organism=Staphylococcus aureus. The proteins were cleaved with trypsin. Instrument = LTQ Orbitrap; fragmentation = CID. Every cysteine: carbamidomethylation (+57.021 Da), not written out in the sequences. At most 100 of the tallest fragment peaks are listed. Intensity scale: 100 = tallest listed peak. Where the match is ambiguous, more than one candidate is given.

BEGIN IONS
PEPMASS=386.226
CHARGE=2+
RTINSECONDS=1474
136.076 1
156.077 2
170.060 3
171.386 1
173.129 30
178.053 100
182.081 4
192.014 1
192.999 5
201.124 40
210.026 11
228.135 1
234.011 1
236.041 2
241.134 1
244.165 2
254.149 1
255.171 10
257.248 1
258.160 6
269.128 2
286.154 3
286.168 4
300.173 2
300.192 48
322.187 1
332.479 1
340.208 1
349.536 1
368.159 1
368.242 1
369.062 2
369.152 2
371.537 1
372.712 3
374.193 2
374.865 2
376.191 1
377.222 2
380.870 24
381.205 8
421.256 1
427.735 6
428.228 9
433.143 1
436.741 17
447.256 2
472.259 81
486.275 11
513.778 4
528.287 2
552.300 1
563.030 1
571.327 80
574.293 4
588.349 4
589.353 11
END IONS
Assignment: SLVPMPK
Estimated confidence: 0.30
Observed mass: 770.437 Da
Annotated peaks: a2 = 173.129 | b2 = 201.124 | y2 = 244.165 | y5++ = 286.168 | b3 = 300.192 | precursor-H2O++ = 377.222 | y4 = 472.259 | b5 = 528.287 | y5 = 571.327